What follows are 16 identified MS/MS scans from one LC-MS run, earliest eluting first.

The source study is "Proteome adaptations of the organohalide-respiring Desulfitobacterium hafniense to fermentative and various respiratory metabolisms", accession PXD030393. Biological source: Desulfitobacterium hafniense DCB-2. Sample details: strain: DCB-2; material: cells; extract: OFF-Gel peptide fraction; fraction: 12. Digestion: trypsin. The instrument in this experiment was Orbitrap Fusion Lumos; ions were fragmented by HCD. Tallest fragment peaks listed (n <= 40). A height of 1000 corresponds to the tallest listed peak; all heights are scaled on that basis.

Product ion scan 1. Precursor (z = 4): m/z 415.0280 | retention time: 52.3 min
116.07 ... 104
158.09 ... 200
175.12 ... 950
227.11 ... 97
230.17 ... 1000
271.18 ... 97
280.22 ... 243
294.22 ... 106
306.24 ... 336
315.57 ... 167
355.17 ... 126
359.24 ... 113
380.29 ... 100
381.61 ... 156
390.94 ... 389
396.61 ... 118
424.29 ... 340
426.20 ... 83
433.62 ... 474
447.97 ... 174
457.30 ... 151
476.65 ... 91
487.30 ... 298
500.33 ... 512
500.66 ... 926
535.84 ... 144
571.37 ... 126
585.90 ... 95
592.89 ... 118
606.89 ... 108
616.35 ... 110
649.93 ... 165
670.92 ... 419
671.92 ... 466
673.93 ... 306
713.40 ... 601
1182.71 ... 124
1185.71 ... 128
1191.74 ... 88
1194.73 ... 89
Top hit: (tmt)-K(tmt)K(tmt)PEQALR
Match confidence: near certain
Intensity explained: 50%
Bond coverage: 7 of 7
Protein: Methyl-accepting chemotaxis sensory transducer (Dhaf_4393, B8FVJ6)
Precursor neutral mass: 1656.083 Da
Explained peaks:
175.12 → y1
359.24 → y3
487.30 → y4
616.35 → y5
713.40 → y6
535.84 → y7(2+)
294.22 → b1(2+)
315.57 → b2(3+)
585.90 → b4(2+)
390.94 → b4(3+)
649.93 → b5(2+)
433.62 → b5(3+)
457.30 → b6(3+)
158.09 → y1-NH3
271.18 → y2-NH3
355.17 → int(PEQ)
426.20 → int(PEQA)
230.17 → whole tag

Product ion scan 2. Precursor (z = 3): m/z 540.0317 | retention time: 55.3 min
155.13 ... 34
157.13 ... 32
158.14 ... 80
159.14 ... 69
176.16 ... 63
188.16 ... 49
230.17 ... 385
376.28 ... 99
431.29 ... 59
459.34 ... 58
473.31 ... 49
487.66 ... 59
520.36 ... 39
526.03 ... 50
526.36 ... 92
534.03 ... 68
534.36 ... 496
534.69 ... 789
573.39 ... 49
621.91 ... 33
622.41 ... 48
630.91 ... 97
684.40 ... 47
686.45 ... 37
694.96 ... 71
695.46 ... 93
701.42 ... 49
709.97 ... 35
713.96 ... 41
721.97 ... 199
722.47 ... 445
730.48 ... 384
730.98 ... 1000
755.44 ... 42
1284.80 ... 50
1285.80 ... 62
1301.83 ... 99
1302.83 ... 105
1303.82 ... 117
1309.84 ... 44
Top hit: (tmt)-SRVEAIK(tmt)K(tmt)
Match confidence: very likely
Intensity explained: 39%
Bond coverage: 3 of 7
Protein: Chaperonin GroEL (groEL, B8FNT7)
Precursor neutral mass: 1617.073 Da
Explained peaks:
376.28 → y1
459.34 → y4(2+)
573.39 → y6(2+)
473.31 → b2
701.42 → b4
621.91 → b7(2+)
684.40 → b4-NH3
755.44 → b5-NH3
534.03 → parent-H2O(3+)
534.36 → parent-NH3(3+)
230.17 → whole tag
534.69 → parent-NH3(3+)+i
622.41 → b7(2+)+i

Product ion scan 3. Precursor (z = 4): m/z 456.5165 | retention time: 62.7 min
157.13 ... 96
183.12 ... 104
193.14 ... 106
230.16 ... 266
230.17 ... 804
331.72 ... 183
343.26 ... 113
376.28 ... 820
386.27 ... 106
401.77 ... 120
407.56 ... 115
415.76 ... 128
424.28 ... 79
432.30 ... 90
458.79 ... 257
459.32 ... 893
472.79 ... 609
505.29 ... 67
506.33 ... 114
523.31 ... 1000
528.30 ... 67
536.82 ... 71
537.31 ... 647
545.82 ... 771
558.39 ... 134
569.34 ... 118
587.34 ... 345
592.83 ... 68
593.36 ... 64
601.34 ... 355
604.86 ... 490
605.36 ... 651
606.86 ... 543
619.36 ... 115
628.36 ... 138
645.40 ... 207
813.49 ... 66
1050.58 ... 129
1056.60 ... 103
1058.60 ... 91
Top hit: (tmt)-LYRPANEQVM(ox)K(tmt)
Match confidence: near certain
Intensity explained: 52%
Bond coverage: 8 of 10
Protein: Large ribosomal subunit protein bL20 (rplT, B8FZK2)
Precursor neutral mass: 1822.037 Da
Explained peaks:
376.28 → y1
343.26 → b1
506.33 → b2
331.72 → b3(2+)
415.76 → b5(2+)
472.79 → b6(2+)
537.31 → b7(2+)
601.34 → b8(2+)
459.32 → y2-CH4SO
558.39 → y3-CH4SO
605.36 → y3-NH3
645.40 → b3-NH3
813.49 → b5-NH3
528.30 → b7-H2O(2+)
592.83 → b8-NH3(2+)
230.17 → whole tag

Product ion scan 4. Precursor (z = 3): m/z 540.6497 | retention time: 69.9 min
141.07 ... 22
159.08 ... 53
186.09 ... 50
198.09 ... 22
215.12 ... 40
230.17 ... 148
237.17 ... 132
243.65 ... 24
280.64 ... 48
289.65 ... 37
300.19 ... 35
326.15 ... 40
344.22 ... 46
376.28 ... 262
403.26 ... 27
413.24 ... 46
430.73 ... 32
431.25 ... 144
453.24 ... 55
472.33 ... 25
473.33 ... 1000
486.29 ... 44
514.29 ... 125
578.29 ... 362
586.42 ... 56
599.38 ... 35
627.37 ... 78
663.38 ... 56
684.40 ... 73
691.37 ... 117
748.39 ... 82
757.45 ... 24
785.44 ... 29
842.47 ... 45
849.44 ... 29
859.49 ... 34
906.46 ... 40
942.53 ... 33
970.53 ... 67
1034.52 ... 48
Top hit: (tmt)-NSM(ox)IGTGQLPK(tmt)
Match confidence: near certain
Intensity explained: 86%
Bond coverage: 10 of 10
Protein: Serine--tRNA ligase (serS, B8FXX3)
Precursor neutral mass: 1618.927 Da
Explained peaks:
376.28 → y1
473.33 → y2
237.17 → y2(2+)
586.42 → y3
344.22 → b1
431.25 → b2
578.29 → b3
691.37 → b4
748.39 → b5
849.44 → b6
906.46 → b7
1034.52 → b8
413.24 → b2-H2O
514.29 → b3-CH4SO
627.37 → b4-CH4SO
684.40 → b5-CH4SO
785.44 → b6-CH4SO
842.47 → b7-CH4SO
970.53 → b8-CH4SO
403.26 → a2
663.38 → a4
141.07 → int(GT-H2O)
159.08 → int(GT)
186.09 → int(GQ)
230.17 → whole tag

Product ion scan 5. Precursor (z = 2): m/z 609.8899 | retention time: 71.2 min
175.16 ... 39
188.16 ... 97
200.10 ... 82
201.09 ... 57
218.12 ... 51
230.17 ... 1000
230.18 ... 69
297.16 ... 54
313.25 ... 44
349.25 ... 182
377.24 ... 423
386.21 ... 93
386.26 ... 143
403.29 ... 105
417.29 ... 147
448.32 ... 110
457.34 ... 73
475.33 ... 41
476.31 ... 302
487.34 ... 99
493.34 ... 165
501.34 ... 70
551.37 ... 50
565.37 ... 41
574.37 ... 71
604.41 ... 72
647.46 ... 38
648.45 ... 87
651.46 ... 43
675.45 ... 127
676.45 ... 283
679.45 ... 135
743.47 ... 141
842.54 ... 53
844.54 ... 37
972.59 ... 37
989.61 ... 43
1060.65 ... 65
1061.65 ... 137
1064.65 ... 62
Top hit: (tmt)-FVK(tmt)PAQA
Match confidence: near certain
Intensity explained: 54%
Bond coverage: 5 of 6
Protein: Uncharacterized protein (Dhaf_3064, B8G026)
Precursor neutral mass: 1217.765 Da
Explained peaks:
218.12 → y2
386.21 → y4
743.47 → y5
842.54 → y6
377.24 → b1
476.31 → b2
501.34 → b5(2+)
565.37 → b6(2+)
200.10 → y2-H2O
201.09 → y2-NH3
349.25 → a1
448.32 → a2
297.16 → int(PAQ)
230.17 → whole tag

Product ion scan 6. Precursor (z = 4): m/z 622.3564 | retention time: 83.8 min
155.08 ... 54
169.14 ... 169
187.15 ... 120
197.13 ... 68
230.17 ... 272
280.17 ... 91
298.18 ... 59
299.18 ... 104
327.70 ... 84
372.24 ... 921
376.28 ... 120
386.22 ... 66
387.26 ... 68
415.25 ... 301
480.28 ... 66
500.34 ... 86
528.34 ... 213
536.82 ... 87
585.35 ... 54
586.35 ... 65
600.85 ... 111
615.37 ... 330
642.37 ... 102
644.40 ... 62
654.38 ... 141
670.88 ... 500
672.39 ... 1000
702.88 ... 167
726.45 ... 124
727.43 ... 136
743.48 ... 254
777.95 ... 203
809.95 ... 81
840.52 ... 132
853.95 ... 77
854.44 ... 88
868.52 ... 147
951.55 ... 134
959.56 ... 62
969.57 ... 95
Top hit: (tmt)-GQLSGPVTLGM(ox)QITDPNRK(tmt)
Match confidence: near certain
Intensity explained: 87%
Bond coverage: 12 of 18
Protein: Methionine synthase (Dhaf_2318, B8FTB5)
Precursor neutral mass: 2485.396 Da
Explained peaks:
376.28 → y1
743.48 → y4
372.24 → y4(2+)
959.56 → y6
480.28 → y6(2+)
536.82 → y7(2+)
600.85 → y8(2+)
702.88 → y10(2+)
809.95 → y12(2+)
415.25 → b2
528.34 → b3
615.37 → b4
672.39 → b5
868.52 → b7
969.57 → b8
726.45 → y4-NH3
670.88 → y10-CH4SO(2+)
777.95 → y12-CH4SO(2+)
654.38 → b5-H2O
951.55 → b8-H2O
387.26 → a2
500.34 → a3
644.40 → a5
840.52 → a7
155.08 → int(GP)
169.14 → int(PV-CO)
197.13 → int(PV)
280.17 → int(PVT-H2O)
298.18 → int(PVT)
230.17 → whole tag

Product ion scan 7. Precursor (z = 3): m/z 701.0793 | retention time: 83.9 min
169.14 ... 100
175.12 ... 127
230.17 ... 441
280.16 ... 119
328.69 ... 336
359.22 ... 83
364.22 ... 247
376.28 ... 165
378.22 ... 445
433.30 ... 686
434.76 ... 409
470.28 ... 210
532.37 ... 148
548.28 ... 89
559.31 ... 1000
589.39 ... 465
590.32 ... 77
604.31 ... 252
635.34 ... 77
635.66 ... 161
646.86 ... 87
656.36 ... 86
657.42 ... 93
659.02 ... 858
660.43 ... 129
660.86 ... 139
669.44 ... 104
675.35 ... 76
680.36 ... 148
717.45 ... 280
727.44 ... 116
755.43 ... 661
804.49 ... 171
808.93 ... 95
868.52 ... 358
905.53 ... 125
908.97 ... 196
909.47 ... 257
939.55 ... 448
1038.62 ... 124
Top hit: (tmt)-QSNPVLAVSATSGAGVGK(tmt)
Match confidence: near certain
Intensity explained: 53%
Bond coverage: 14 of 17
Protein: Ribosome biogenesis GTPase A (Dhaf_3753, B8FRK9)
Precursor neutral mass: 2100.216 Da
Explained peaks:
376.28 → y1
433.30 → y2
532.37 → y3
589.39 → y4
660.43 → y5
717.45 → y6
804.49 → y7
905.53 → y8
559.31 → b3
656.36 → b4
755.43 → b5
868.52 → b6
939.55 → b7
1038.62 → b8
727.44 → a5
230.17 → whole tag

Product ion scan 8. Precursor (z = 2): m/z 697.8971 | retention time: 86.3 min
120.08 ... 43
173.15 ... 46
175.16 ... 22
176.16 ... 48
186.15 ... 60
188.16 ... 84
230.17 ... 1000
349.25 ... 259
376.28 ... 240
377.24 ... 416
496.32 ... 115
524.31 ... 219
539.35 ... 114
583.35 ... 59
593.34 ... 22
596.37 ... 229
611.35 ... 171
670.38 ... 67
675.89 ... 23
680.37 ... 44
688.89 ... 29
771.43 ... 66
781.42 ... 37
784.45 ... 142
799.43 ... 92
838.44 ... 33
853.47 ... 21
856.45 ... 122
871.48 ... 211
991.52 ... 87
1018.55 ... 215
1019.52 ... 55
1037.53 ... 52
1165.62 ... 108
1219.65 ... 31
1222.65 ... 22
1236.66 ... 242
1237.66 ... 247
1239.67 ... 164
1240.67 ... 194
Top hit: (tmt)-FFSSTGYK(tmt)
Match confidence: near certain
Intensity explained: 74%
Bond coverage: 6 of 7
Protein: Phosphoglucosamine mutase (glmM, Q24NW7)
Precursor neutral mass: 1393.780 Da
Explained peaks:
376.28 → y1
539.35 → y2
596.37 → y3
784.45 → y5
871.48 → y6
1018.55 → y7
377.24 → b1
524.31 → b2
611.35 → b3
799.43 → b5
856.45 → b6
1019.52 → b7
853.47 → y6-H2O
593.34 → b3-H2O
680.37 → b4-H2O
781.42 → b5-H2O
838.44 → b6-H2O
349.25 → a1
496.32 → a2
583.35 → a3
771.43 → a5
991.52 → a7
688.89 → parent-H2O(2+)
120.08 → imm F
230.17 → whole tag

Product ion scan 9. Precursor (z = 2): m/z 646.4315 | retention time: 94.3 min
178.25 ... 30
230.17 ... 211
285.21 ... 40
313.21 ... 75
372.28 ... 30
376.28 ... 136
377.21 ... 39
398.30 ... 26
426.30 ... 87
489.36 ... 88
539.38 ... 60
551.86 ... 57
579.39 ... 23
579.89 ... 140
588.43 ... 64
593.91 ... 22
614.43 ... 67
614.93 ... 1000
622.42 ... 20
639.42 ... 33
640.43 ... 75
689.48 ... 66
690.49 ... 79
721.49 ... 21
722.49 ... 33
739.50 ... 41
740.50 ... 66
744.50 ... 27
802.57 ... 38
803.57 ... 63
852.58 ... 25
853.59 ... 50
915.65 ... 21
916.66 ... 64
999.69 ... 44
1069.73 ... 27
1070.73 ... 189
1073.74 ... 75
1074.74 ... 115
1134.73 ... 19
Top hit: (tmt)-M(ox)LLTVIK(tmt)
Match confidence: very likely
Intensity explained: 30%
Bond coverage: 6 of 6
Protein: Cupin 2 conserved barrel domain protein (Dhaf_1128, B8FZW4)
Precursor neutral mass: 1290.848 Da
Explained peaks:
376.28 → y1
489.36 → y2
588.43 → y3
689.48 → y4
802.57 → y5
915.65 → y6
377.21 → b1
426.30 → b2-CH4SO
539.38 → b3-CH4SO
640.43 → b4-CH4SO
739.50 → b5-CH4SO
852.58 → b6-CH4SO
614.43 → parent-CH4SO(2+)
230.17 → whole tag

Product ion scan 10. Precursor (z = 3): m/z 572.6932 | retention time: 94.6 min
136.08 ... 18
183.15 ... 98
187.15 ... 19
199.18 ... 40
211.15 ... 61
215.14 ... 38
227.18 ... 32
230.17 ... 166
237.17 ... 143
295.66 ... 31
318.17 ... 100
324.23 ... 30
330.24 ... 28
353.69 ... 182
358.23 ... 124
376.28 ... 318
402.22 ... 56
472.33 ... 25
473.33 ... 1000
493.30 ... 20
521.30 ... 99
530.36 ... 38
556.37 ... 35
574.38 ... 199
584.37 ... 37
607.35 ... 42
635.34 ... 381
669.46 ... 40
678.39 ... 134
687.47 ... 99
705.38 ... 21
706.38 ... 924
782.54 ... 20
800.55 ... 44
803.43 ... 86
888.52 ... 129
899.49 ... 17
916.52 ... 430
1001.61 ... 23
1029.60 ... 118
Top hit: (tmt)-QYNAPILLTPK(tmt)
Match confidence: near certain
Intensity explained: 91%
Bond coverage: 10 of 10
Protein: Putative cell wall binding repeat 2-containing protein (Dhaf_2155, B8FS51)
Precursor neutral mass: 1715.058 Da
Explained peaks:
376.28 → y1
473.33 → y2
237.17 → y2(2+)
574.38 → y3
687.47 → y4
800.55 → y5
358.23 → b1
521.30 → b2
635.34 → b3
706.38 → b4
803.43 → b5
916.52 → b6
1029.60 → b7
556.37 → y3-H2O
669.46 → y4-H2O
782.54 → y5-H2O
899.49 → b6-NH3
330.24 → a1
493.30 → a2
607.35 → a3
678.39 → a4
888.52 → a6
1001.61 → a7
183.15 → int(PI-CO)
187.15 → int(LT-CO)
199.18 → int(IL-CO)
211.15 → int(PI)
215.14 → int(LT)
227.18 → int(IL)
324.23 → int(PIL)
136.08 → imm Y
230.17 → whole tag

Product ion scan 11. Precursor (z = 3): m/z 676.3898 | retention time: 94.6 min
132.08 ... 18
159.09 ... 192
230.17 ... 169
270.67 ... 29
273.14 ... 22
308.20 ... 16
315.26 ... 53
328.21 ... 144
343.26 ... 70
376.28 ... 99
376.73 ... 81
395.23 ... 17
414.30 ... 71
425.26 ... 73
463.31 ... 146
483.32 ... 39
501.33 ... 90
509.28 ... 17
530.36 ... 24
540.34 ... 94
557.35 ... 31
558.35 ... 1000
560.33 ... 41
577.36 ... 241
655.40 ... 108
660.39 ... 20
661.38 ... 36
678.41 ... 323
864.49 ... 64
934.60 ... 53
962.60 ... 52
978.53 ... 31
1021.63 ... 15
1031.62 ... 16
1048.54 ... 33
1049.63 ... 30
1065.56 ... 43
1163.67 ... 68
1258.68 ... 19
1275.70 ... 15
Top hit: (tmt)-IASGPPPLSNWTNSK(tmt)
Match confidence: near certain
Intensity explained: 89%
Bond coverage: 13 of 14
Protein: Iron-sulfur cluster binding protein (Dhaf_3260, B8G1M6)
Precursor neutral mass: 2026.148 Da
Explained peaks:
376.28 → y1
463.31 → y2
577.36 → y3
678.41 → y4
864.49 → y5
978.53 → y6
1065.56 → y7
1275.70 → y9
343.26 → b1
414.30 → b2
501.33 → b3
558.35 → b4
655.40 → b5
962.60 → b8
1049.63 → b9
1163.67 → b10
560.33 → y3-NH3
660.39 → y4-H2O
661.38 → y4-NH3
1048.54 → y7-NH3
1258.68 → y9-NH3
483.32 → b3-H2O
540.34 → b4-H2O
1031.62 → b9-H2O
315.26 → a1
530.36 → a4
934.60 → a8
1021.63 → a9
308.20 → int(PPL)
395.23 → int(PPLS)
509.28 → int(PPLSN)
159.09 → imm W
230.17 → whole tag

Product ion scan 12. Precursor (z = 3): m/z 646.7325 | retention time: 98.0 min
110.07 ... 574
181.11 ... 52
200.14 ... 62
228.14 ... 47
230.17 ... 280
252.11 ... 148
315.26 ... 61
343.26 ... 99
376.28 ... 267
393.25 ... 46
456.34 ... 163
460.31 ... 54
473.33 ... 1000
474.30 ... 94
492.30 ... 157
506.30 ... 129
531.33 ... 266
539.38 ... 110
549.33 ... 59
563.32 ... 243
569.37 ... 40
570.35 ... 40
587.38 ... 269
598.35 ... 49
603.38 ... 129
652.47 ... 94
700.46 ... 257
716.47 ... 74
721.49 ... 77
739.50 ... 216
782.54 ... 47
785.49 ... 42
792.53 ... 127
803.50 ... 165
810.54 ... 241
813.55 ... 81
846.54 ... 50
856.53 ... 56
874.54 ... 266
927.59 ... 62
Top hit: (tmt)-LLM(ox)LSAHNILNPK(tmt)
Match confidence: near certain
Intensity explained: 84%
Bond coverage: 12 of 12
Protein: DNA-directed RNA polymerase subunit beta' (rpoC, Q250N9)
Precursor neutral mass: 1937.176 Da
Explained peaks:
376.28 → y1
473.33 → y2
587.38 → y3
700.46 → y4
813.55 → y5
927.59 → y6
343.26 → b1
456.34 → b2
603.38 → b3
716.47 → b4
803.50 → b5
874.54 → b6
506.30 → b7(2+)
563.32 → b8(2+)
569.37 → y3-H2O
570.35 → y3-NH3
539.38 → b3-CH4SO
652.47 → b4-CH4SO
739.50 → b5-CH4SO
785.49 → b5-H2O
810.54 → b6-CH4SO
856.53 → b6-H2O
315.26 → a1
846.54 → a6
200.14 → int(NI-CO)
228.14 → int(NI)
252.11 → int(HN)
110.07 → imm H
230.17 → whole tag

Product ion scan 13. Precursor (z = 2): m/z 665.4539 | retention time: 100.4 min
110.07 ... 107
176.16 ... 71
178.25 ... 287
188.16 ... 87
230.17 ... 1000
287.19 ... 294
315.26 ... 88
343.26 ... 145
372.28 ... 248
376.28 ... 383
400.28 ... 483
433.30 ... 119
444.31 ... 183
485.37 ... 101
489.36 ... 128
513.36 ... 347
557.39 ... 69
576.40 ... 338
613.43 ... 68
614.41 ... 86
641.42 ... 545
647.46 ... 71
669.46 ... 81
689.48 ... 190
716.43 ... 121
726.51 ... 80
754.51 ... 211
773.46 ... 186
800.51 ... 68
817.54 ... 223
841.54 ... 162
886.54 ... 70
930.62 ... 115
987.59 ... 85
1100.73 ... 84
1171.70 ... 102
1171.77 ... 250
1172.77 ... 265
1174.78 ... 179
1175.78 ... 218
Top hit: (tmt)-GLIQISLK(tmt)
Match confidence: near certain
Intensity explained: 63%
Bond coverage: 7 of 7
Protein: histidine kinase (Dhaf_1006, B8FYH9)
Precursor neutral mass: 1328.893 Da
Explained peaks:
376.28 → y1
489.36 → y2
576.40 → y3
689.48 → y4
817.54 → y5
930.62 → y6
287.19 → b1
400.28 → b2
513.36 → b3
641.42 → b4
754.51 → b5
841.54 → b6
800.51 → y5-NH3
372.28 → a2
485.37 → a3
613.43 → a4
726.51 → a5
230.17 → whole tag
Probable co-eluting peptide: (tmt)-LTLGPWGK(tmt) [z=2] - y2 433.30, b2 444.31, b3 557.39, b4 614.41, y4 716.43, y5 773.46, y6 886.54, y7 987.59

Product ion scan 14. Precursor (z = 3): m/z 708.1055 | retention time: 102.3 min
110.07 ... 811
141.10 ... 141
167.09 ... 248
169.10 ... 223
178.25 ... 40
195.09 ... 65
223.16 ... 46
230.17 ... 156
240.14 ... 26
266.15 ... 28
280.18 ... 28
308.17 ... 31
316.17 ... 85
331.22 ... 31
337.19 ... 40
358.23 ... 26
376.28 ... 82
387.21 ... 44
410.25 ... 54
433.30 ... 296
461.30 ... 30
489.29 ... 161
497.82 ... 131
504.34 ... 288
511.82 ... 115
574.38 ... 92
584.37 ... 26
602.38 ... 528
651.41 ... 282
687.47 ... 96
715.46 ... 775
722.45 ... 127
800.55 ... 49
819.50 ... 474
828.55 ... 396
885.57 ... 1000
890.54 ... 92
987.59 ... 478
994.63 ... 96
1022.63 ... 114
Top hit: (tmt)-TGTLLIGHIPAPAFAGK(tmt)
Match confidence: near certain
Intensity explained: 97%
Bond coverage: 15 of 16
Protein: Alanine racemase (Dhaf_4842, B8FZ85)
Precursor neutral mass: 2121.295 Da
Explained peaks:
376.28 → y1
433.30 → y2
504.34 → y3
651.41 → y4
722.45 → y5
819.50 → y6
410.25 → y6(2+)
890.54 → y7
987.59 → y8
331.22 → b1
489.29 → b3
602.38 → b4
715.46 → b5
828.55 → b6
885.57 → b7
1022.63 → b8
511.82 → b8(2+)
584.37 → b4-H2O
461.30 → a3
574.38 → a4
687.47 → a5
800.55 → a6
994.63 → a8
141.10 → int(PA-CO)
167.09 → int(GH-CO)
169.10 → int(PA)
195.09 → int(GH)
240.14 → int(APA)
266.15 → int(PAP)
308.17 → int(IGH)
316.17 → int(PAF)
337.19 → int(PAPA)
387.21 → int(APAF)
110.07 → imm H
230.17 → whole tag

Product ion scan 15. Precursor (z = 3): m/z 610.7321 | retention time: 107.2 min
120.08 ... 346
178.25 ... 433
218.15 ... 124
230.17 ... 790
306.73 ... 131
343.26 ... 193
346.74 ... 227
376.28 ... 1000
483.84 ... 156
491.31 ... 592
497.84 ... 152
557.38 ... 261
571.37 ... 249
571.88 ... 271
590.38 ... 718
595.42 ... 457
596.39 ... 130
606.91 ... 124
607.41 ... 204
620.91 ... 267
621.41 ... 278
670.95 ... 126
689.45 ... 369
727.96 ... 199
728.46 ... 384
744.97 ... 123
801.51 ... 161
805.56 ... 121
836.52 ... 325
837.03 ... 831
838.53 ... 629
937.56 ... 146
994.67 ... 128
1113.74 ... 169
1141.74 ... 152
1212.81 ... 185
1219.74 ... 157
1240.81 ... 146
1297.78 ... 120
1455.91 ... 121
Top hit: (tmt)-LLRPLATFVVDK(tmt)
Match confidence: near certain
Intensity explained: 65%
Bond coverage: 8 of 11
Protein: Glycosyl transferase group 1 (Dhaf_4496, B8FWJ9)
Precursor neutral mass: 1829.174 Da
Explained peaks:
376.28 → y1
491.31 → y2
590.38 → y3
689.45 → y4
836.52 → y5
937.56 → y6
343.26 → b1
306.73 → b3(2+)
994.67 → b7
497.84 → b7(2+)
1141.74 → b8
571.37 → b8(2+)
1240.81 → b9
620.91 → b9(2+)
727.96 → b11(2+)
595.42 → b3-NH3
346.74 → b4-NH3(2+)
805.56 → b5-NH3
1113.74 → a8
1212.81 → a9
120.08 → imm F
230.17 → whole tag
571.88 → b8(2+)+i
621.41 → b9(2+)+i

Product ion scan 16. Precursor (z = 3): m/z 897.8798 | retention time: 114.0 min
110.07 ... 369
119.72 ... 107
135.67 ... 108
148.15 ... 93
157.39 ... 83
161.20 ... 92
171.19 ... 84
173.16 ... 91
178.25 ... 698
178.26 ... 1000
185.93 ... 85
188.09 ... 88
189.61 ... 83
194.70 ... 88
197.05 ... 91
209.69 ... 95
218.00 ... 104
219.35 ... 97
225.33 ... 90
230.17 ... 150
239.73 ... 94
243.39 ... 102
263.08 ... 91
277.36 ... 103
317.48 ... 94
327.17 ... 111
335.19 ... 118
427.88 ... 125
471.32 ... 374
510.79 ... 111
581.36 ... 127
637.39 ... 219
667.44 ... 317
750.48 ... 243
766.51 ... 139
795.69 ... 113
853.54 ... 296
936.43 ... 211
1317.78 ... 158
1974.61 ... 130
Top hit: (tmt)-AGIPVVSHLGLTPQTAAVLGGFK(tmt)
Match confidence: very likely
Intensity explained: 34%
Bond coverage: 7 of 22
Protein: 3-methyl-2-oxobutanoate hydroxymethyltransferase (panB, B8G1S3)
Precursor neutral mass: 2690.618 Da
Explained peaks:
637.39 → y4
750.48 → y5
1317.78 → y11
471.32 → b3
667.44 → b5
766.51 → b6
853.54 → b7
327.17 → int(TPQ)
110.07 → imm H
230.17 → whole tag